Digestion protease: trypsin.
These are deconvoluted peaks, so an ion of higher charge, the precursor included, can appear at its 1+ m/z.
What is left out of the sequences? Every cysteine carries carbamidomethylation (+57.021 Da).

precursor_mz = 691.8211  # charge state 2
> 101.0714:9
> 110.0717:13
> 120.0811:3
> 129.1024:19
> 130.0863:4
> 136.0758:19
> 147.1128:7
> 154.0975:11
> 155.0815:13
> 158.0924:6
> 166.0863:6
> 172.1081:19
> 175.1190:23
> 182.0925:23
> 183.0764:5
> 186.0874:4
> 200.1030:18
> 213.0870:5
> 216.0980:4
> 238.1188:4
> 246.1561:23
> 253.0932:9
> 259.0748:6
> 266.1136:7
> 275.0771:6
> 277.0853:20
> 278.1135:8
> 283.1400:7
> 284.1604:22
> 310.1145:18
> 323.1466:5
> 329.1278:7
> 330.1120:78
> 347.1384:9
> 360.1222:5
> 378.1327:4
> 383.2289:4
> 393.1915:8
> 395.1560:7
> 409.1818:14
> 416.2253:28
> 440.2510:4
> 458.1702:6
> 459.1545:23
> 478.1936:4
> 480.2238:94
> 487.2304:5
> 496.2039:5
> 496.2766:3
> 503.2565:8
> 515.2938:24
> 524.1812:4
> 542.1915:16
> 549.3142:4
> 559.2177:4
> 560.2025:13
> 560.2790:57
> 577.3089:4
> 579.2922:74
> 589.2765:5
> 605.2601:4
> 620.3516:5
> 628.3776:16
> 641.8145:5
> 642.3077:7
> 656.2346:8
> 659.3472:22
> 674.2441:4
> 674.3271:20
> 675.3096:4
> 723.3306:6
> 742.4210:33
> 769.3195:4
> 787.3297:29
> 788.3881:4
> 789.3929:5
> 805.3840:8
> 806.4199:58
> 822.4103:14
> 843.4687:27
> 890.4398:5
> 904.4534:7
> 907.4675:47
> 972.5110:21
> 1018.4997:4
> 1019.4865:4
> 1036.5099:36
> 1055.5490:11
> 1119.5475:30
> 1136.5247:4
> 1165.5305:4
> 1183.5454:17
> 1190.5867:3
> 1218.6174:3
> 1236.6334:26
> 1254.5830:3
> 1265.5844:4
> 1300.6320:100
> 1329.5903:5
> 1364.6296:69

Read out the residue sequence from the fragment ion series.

Given a precursor m/z of 691.8211 and a charge of 2+, the neutral mass equals 1381.628 Da.

Start at 19.018 (water plus a proton) and follow the y series from the C-terminus:
y1 175.1190: +156.1012 = R
y2 246.1561: +71.0371 = A
y3 393.1915: +147.0354 = M(+15.99)
y4 480.2238: +87.0323 = S
y5 579.2922: +99.0684 = V
y7 806.4199: +227.1277 = a gap that could be A + R, or L/I + N, or Q + V
y8 907.4675: +101.0476 = T
y9 1036.5099: +129.0424 = E
y10 1183.5454: +147.0355 = M(+15.99)
y11 1254.5830: +71.0376 = A
Intact peptide (MH+) less the final y ion: 128.05 = Q

Take a proton (1.007) as the start and read the b series from the N-terminus:
b2 200.1030: +199.0957 = a gap that could be A + Q
b3 347.1384: +147.0354 = M(+15.99)

Partial sequence: QAM[Oxidation]ET(227.1277 Da)VSM[Oxidation]AR.

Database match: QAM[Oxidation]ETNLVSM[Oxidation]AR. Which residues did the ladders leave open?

Gap 227.1277 -> NL (227.127)
Calculated mass 1381.633 Da; observed 1381.628 Da.

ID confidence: firm
Labelled peaks: [(480.2238, "y4"), (330.1120, "b3-NH3"), (579.2922, "y5"), (806.4199, "y7"), (907.4675, "y8"), (1036.5099, "y9"), (742.4210, "y7-CH4SO"), (1119.5475, "y10-CH4SO"), (787.3297, "b7-NH3"), (416.2253, "y4-CH4SO"), (843.4687, "y8-CH4SO"), (515.2938, "y5-CH4SO"), (246.1561, "y2"), (175.1190, "y1"), (459.1545, "b4-NH3"), (182.0925, "b2-H2O"), (972.5110, "y9-CH4SO"), (277.0853, "int(M[Oxidation]E)"), (172.1081, "a2"), (200.1030, "b2"), (1183.5454, "y10"), (628.3776, "y6-CH4SO"), (560.2025, "b5-NH3"), (347.1384, "b3"), (101.0714, "a1"), (393.1915, "y3"), (329.1278, "b3-H2O"), (283.1400, "b3-CH4SO"), (458.1702, "b4-H2O"), (259.0748, "int(M[Oxidation]E-H2O)"), (158.0924, "y1-NH3"), (183.0764, "b2-NH3"), (789.3929, "y7-NH3"), (890.4398, "y8-NH3"), (360.1222, "int(M[Oxidation]ET-H2O)"), (1165.5305, "y10-H2O"), (216.0980, "int(TN)"), (674.2441, "b6-NH3"), (378.1327, "int(M[Oxidation]ET)"), (1018.4997, "y9-H2O"), (559.2177, "b5-H2O"), (1019.4865, "y9-NH3"), (1190.5867, "y11-CH4SO"), (1254.5830, "y11")]